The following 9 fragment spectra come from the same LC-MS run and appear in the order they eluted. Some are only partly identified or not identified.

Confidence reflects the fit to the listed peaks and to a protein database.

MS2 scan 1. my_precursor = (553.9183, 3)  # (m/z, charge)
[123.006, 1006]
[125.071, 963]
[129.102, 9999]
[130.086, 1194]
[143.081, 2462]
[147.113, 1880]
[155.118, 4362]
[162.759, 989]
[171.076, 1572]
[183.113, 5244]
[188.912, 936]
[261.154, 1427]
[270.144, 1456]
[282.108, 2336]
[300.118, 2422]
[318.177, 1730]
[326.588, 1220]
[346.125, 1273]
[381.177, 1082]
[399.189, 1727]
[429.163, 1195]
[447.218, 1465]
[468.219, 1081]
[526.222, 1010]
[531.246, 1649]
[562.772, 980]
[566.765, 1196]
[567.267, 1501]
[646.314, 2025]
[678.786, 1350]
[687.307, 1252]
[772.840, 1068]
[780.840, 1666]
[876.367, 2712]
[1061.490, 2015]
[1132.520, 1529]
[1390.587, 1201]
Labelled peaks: y(1) +K (147.113) | y(2) +N (261.154) | y(3) +G (318.177) | y(4) +E (447.218) | y(6) +AQ (646.314) | y(7)++ +D (381.177) | y(8) +D (876.367) | y(10) +GK (1061.490) | y(10)++ (531.246) | y(11) +A (1132.520) | y(11)++ (566.765) | b(2) +(+26)-VG (183.113) | b(3) +S (270.144) | b(4) +E (399.189) | y(1)-H2O (129.102) | y(1)-NH3 (130.086) | a(2) (155.118) | internal SEE (346.125) | y(11)++ M+1 (567.267)
Possible sequences:
- (+26)-VGSEEAGKDDAQEGNK, fair, 70%
- other, speculative, 30%
Precursor neutral mass: 1658.733 Da

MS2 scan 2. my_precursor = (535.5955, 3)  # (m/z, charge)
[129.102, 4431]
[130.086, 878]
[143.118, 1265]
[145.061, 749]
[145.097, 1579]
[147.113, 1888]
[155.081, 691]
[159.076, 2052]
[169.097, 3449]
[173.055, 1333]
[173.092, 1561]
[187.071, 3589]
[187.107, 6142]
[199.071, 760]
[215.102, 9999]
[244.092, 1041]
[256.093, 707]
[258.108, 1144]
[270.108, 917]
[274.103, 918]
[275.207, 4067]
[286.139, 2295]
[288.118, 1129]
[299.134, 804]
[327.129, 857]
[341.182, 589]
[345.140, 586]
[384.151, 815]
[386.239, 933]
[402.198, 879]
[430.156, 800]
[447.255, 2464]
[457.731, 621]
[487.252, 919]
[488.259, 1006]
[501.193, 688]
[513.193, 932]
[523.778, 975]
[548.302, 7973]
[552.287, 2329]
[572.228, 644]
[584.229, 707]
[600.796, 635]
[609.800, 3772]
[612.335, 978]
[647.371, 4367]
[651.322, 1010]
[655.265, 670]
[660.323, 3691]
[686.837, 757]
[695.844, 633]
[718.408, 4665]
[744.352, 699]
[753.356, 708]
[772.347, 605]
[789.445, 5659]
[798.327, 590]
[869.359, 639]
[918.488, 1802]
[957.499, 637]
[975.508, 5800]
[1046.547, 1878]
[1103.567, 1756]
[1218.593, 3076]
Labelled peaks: y(1) +K (147.113) | y(2) +K (275.207) | y(4) +GD (447.255) | y(5) +T (548.302) | y(6) +V (647.371) | y(7) +A (718.408) | y(8) +A (789.445) | y(9) +E (918.488) | y(10) +G (975.508) | y(10)++ (488.259) | y(11) +A (1046.547) | y(11)++ (523.778) | y(12) +G (1103.567) | y(12)++ (552.287) | y(13) +N(deam) (1218.593) | y(13)++ (609.800) | y(14)++ +T (660.323) | y(15)++ +A (695.844) | y(16)++ +D (753.356) | b(2) +VD (215.102) | b(3) +A (286.139) | y(1)-H2O (129.102) | y(1)-NH3 (130.086) | y(10)-H2O (957.499) | y(13)-H2O++ (600.796) | y(14)-H2O++ (651.322) | y(15)-H2O++ (686.837) | y(16)-H2O++ (744.352) | b(9)-H2O (798.327) | b(10)-H2O (869.359) | a(2) (187.107) | internal N(deam)G-CO (145.061) | internal AT-CO (145.097) | internal AT-H2O (155.081) | internal TG (159.076) | internal N(deam)G (173.055) | internal AT (173.092) | internal DA (187.071) | internal N(deam)GA (244.092) | internal TN(deam)G-H2O (256.093) | internal AGE (258.108) | internal DAT-H2O (270.108) | internal TN(deam)G (274.103) | internal DAT (288.118) | internal ATN(deam)G (345.140) | internal TGDK (402.198)
Possible sequences:
- VDATN(deam)GAGEAAVTGDKK, firm, 99%
Molecular formula: C65H109N19O28
Error: -2.7 ppm
Bonds covered: 15 of 16
Protein match: RNA helicase (AXG93_1467s1250, A0A176WLM4)
Precursor neutral mass: 1603.765 Da
Order not fixed by the main ion series: G14-D15

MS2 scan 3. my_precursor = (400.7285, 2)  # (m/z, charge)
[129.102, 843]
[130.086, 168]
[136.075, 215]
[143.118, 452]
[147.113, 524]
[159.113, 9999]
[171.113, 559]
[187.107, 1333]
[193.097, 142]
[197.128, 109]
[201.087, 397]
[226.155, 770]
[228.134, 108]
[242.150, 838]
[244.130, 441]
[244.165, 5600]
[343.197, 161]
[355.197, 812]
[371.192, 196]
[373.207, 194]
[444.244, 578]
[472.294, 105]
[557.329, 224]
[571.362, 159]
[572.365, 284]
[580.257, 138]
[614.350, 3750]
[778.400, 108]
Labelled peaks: y(1) +K (147.113) | y(2) +P (244.165) | y(3) +E (373.207) | y(4) +A (444.244) | y(5) +L (557.329) | y(6) +G (614.350) | b(2) +SV (187.107) | b(3) +G (244.130) | y(1)-H2O (129.102) | y(1)-NH3 (130.086) | y(2)-H2O (226.155) | y(3)-H2O (355.197) | a(2) (159.113) | internal GL-CO (143.118) | internal GL (171.113) | internal AE (201.087) | internal GLA (242.150) | internal GLAE (371.192)
Possible sequences:
- SVGLAEPK, firm, 99%
Molecular formula: C35H61N9O12
Error: -1.9 ppm
Bonds covered: 6 of 7
Protein match: Nucleolar protein 56 (AXG93_2415s1090, A0A176VUP9)
Precursor neutral mass: 799.442 Da
Order not fixed by the main ion series: S1-V2

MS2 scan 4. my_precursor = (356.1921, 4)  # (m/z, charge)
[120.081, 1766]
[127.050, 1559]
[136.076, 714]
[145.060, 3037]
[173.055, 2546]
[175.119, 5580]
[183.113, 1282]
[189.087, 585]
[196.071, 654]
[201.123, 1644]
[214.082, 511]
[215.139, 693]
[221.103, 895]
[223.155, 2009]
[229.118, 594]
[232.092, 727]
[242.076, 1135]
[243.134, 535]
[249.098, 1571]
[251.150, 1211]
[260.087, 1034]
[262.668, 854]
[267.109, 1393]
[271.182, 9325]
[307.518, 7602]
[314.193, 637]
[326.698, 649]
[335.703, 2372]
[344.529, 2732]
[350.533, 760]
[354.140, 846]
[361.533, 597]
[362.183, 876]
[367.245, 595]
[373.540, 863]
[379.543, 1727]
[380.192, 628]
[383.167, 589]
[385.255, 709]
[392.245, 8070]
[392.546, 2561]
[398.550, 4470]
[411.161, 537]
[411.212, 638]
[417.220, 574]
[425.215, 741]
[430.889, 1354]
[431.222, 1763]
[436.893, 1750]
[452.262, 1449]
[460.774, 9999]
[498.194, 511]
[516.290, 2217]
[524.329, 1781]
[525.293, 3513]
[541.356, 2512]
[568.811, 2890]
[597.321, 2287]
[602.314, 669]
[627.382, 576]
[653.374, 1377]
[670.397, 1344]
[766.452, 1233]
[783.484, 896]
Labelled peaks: y(1) +R (175.119) | y(4) +PIR (541.356) | y(4)++ (271.182) | y(5) +E (670.397) | y(5)++ (335.703) | y(6) +I (783.484) | y(6)++ (392.245) | y(7)++ +H (460.774) | y(7)+++ (307.518) | y(8)++ +E (525.293) | y(8)+++ (350.533) | y(9)++ +S (568.811) | y(9)+++ (379.543) | y(10)++ +G (597.321) | y(10)+++ (398.550) | y(11)+++ +D (436.893) | b(2) +LD (229.118) | y(2)-NH3 (314.193) | y(4)-NH3 (524.329) | y(4)-NH3++ (262.668) | y(5)-NH3 (653.374) | y(5)-H2O++ (326.698) | y(6)-NH3 (766.452) | y(7)-NH3++ (452.262) | y(8)-H2O++ (516.290) | a(2) (201.123) | internal GS-H2O (127.050) | internal GS (145.060) | internal DG (173.055) | internal IE-CO (215.139) | internal HI-CO (223.155) | internal DGS-H2O (242.076) | internal IE (243.134) | internal EH-H2O (249.098) | internal HI (251.150) | internal DGS (260.087) | internal EH (267.109) | internal SEH (354.140) | internal EHI-H2O (362.183) | internal PIR (367.245) | internal EHI (380.192) | internal GSEH (411.161)
Possible sequences:
- LDGSEHIEPIRR, firm, 99%
Molecular formula: C60H100N20O20
Error: -2.1 ppm
Bonds covered: 9 of 11
Protein match: non-specific serine/threonine protein kinase (AXG93_2587s1380, A0A176WSA1)
Precursor neutral mass: 1420.739 Da
Order not fixed by the main ion series: P9-R11

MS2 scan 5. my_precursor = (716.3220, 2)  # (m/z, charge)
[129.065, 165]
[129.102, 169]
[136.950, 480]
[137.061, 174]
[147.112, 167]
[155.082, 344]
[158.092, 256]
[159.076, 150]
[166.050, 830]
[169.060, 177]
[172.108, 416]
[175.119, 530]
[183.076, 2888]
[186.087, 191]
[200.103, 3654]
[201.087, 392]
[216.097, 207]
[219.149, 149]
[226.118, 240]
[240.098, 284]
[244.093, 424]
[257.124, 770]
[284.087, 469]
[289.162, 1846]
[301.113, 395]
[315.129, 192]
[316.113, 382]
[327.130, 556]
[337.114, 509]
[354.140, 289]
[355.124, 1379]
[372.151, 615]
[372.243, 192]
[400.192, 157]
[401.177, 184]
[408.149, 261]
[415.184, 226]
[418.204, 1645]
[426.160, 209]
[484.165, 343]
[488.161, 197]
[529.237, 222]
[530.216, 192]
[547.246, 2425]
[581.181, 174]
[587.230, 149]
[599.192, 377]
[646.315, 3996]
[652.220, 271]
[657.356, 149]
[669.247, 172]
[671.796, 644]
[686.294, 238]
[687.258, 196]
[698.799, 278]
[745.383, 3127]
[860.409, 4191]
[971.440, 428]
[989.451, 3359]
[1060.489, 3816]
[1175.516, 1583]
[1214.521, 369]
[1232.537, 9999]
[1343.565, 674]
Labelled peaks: y(1) +R (175.119) | y(3) +GG (289.162) | y(4) +E (418.204) | y(5) +E (547.246) | y(6) +V (646.315) | y(7) +V (745.383) | y(8) +D (860.409) | y(9) +E (989.451) | y(10) +A (1060.489) | y(11) +D (1175.516) | y(12) +G (1232.537) | b(2) +AQ (200.103) | b(3) +G (257.124) | b(4) +D (372.151) | b(7) +AED (687.258) | y(1)-NH3 (158.092) | y(4)-H2O (400.192) | y(4)-NH3 (401.177) | y(5)-H2O (529.237) | y(5)-NH3 (530.216) | y(9)-H2O (971.440) | y(12)-H2O (1214.521) | y(13)-NH3 (1343.565) | y(13)-H2O++ (671.796) | b(2)-NH3 (183.076) | b(3)-NH3 (240.098) | b(4)-H2O (354.140) | b(4)-NH3 (355.124) | b(5)-NH3 (426.160) | b(7)-H2O (669.247) | a(2) (172.108) | internal QG (186.087) | internal AE (201.087) | internal GDA (244.093) | internal QGD (301.113) | internal DAE (316.113) | internal AEDV (415.184)
Possible sequences:
- AQGDAEDVVEEGGR, firm, 99%
Molecular formula: C56H90N18O26
Error: +1.5 ppm
Bonds covered: 11 of 13
Precursor neutral mass: 1430.629 Da
Order not fixed by the main ion series: A1-Q2

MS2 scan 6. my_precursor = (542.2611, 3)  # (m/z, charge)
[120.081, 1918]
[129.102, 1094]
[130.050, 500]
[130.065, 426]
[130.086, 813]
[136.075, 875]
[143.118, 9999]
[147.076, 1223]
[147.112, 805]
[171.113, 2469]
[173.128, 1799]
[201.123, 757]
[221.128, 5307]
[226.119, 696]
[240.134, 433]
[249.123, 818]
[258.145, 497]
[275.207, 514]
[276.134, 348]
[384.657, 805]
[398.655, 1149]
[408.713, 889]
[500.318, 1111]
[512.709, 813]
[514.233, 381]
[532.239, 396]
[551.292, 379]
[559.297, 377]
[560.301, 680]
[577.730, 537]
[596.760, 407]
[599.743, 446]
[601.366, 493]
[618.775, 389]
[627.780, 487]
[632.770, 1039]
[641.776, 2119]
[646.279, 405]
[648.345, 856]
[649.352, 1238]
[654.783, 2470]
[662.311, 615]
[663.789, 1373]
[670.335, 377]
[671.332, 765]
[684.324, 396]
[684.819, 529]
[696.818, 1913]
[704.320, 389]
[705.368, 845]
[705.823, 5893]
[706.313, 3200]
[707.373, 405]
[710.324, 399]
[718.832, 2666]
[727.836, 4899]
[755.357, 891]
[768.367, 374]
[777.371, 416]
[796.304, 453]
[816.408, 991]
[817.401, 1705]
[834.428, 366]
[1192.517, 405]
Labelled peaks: y(1) +K (147.112) | y(2) +K (275.207) | y(4) +PQ (500.318) | y(5) +T (601.366) | y(10)++ (627.780) | y(11)++ +I (684.324) | y(12)++ +S (727.836) | y(13)++ +V (777.371) | b(2) +AV (171.113) | b(3) +S (258.145) | b(7) (796.304) | y(1)-H2O (129.102) | y(1)-NH3 (130.086) | y(10)-H2O++ (618.775) | y(12)-H2O++ (718.832) | y(13)-H2O++ (768.367) | b(3)-H2O (240.134) | a(2) (143.118) | y(11)++ M+1 (684.819)
Possible sequences:
- AVSIEEEVETPQKK and a calcium ion in place of two protons (+37.947 Da), position not fixed by the fragments, good, 90%
Protein match: Nucleolar protein 56 (AXG93_2415s1090, A0A176VUP9)
Precursor neutral mass: 1623.761 Da

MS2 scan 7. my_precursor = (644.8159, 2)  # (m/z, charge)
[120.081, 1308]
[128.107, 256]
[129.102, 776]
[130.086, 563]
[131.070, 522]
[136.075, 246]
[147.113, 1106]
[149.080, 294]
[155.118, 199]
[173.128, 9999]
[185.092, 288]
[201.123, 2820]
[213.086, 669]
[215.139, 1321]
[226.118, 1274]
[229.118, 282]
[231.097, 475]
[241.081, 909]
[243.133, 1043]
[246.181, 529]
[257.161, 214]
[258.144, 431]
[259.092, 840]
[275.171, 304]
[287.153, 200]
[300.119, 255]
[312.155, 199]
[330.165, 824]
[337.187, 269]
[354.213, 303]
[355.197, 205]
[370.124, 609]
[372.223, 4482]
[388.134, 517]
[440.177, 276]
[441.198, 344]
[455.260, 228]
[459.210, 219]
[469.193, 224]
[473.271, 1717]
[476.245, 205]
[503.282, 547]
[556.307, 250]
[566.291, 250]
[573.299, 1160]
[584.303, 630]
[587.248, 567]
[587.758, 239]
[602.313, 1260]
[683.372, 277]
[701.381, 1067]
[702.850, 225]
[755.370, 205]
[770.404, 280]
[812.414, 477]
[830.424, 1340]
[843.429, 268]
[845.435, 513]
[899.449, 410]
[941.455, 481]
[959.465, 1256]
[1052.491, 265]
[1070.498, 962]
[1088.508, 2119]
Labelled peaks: y(1) +K (147.113) | y(2) +Q (275.171) | y(3) +P (372.223) | y(4) +T (473.271) | y(5) +E (602.313) | y(6) +V (701.381) | y(7) +E (830.424) | y(8) +E (959.465) | y(9) +E (1088.508) | b(2) +SI (201.123) | b(3) +E (330.165) | b(4) +E (459.210) | y(1)-H2O (129.102) | y(1)-NH3 (130.086) | y(2)-H2O (257.161) | y(2)-NH3 (258.144) | y(3)-H2O (354.213) | y(3)-NH3 (355.197) | y(4)-H2O (455.260) | y(5)-H2O (584.303) | y(6)-H2O (683.372) | y(7)-H2O (812.414) | y(8)-H2O (941.455) | y(9)-H2O (1070.498) | b(3)-H2O (312.155) | b(4)-H2O (441.198) | a(2) (173.128) | internal ET-H2O (213.086) | internal IE-CO (215.139) | internal PQ (226.118) | internal EV (229.118) | internal ET (231.097) | internal EE-H2O (241.081) | internal IE (243.133) | internal EE (259.092) | internal EEE-H2O (370.124) | internal EEE (388.134)
Possible sequences:
- SIEEEVETPQK, firm, 99%
Molecular formula: C54H89N13O23
Error: -1.7 ppm
Bonds covered: 9 of 10
Protein match: Nucleolar protein 56 (AXG93_2415s1090, A0A176VUP9)
Precursor neutral mass: 1287.617 Da
Order not fixed by the main ion series: S1-I2

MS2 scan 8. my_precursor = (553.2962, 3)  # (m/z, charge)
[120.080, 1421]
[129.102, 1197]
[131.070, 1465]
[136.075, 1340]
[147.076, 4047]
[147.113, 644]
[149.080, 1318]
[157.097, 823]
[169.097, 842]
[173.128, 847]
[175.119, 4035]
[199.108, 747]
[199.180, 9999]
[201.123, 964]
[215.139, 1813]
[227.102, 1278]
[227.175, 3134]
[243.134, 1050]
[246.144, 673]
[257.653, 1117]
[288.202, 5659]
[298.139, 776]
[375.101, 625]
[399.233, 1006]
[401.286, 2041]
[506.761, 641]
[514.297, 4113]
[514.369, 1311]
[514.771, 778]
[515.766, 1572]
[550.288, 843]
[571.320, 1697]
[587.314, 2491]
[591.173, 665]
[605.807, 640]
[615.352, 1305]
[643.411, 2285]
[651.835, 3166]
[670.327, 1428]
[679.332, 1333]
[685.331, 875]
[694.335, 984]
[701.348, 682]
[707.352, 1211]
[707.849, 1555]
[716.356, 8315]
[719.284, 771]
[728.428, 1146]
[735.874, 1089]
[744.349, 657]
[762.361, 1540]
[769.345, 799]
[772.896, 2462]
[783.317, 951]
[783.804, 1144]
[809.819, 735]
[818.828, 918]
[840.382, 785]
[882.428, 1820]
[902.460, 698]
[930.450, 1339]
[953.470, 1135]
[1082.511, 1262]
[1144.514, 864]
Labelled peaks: y(1) +R (175.119) | y(2) +L (288.202) | y(4) +PE (514.297) | y(4)++ (257.653) | y(6) +LT (728.428) | y(12)++ (651.835) | y(13)++ +E (716.356) | y(14)++ +L (772.896) | b(2) +LL (227.175) | b(7) (762.361) | b(9) +PA (930.450) | y(3)-H2O (399.233) | y(13)-H2O++ (707.352) | y(13)-NH3++ (707.849) | b(7)-H2O (744.349) | a(2) (199.180) | a(9) (902.460) | internal AP (169.097) | internal TP (199.108) | internal LT (215.139) | internal PE (227.102) | internal LE (243.134)
Possible sequences:
- LLEEAPSPALTPELR with a sodium ion in place of a proton (+21.982 Da) (unlocalised), good, 90%
Protein match: Biotin carboxylase (AXG93_669s1170, A0A176W9Z8)
Precursor neutral mass: 1656.867 Da

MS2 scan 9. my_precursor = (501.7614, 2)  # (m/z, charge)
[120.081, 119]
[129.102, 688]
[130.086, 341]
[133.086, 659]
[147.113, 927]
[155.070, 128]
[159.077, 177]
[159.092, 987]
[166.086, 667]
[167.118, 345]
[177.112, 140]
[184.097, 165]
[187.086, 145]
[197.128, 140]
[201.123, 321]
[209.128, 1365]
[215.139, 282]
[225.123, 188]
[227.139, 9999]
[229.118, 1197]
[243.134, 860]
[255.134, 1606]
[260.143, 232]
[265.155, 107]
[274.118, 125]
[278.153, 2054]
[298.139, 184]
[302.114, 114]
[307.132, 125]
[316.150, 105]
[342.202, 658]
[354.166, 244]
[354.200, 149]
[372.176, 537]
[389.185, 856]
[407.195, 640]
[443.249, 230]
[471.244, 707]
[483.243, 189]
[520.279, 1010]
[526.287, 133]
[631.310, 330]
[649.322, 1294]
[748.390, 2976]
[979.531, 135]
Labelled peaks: y(1) +K (147.113) | y(2) +M (278.153) | y(3) +E (407.195) | y(4) +L (520.279) | y(5) +E (649.322) | y(6) +V (748.390) | b(2) +(+26)-DI (255.134) | b(3) +V (354.200) | b(4) +E (483.243) | y(1)-H2O (129.102) | y(1)-NH3 (130.086) | y(2)-H2O (260.143) | y(3)-H2O (389.185) | y(5)-H2O (631.310) | a(2) (227.139) | internal VE-CO (201.123) | internal EL-CO (215.139) | internal EL-H2O (225.123) | internal VE (229.118) | internal EL (243.134) | internal IVE (342.202) | internal ELE-H2O (354.166) | internal ELE (372.176) | internal VELE (471.244)
Possible sequences:
- (+26)-DIVELEMK, good, 85%
- other, speculative, 15%
Error: -2.1 ppm
Bonds covered: 6 of 7
Protein match: Biotin carboxyl carrier protein of acetyl-CoA carboxylase (AXG93_3932s1090, A0A176VKB0)
Precursor neutral mass: 1001.508 Da
Order not fixed by the main ion series: D1-I2

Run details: The analysed material came from Marchantia polymorpha. Proteolytic enzyme: trypsin. The measurements used Orbitrap Exploris 480 as the mass spectrometer and HCD for fragmentation.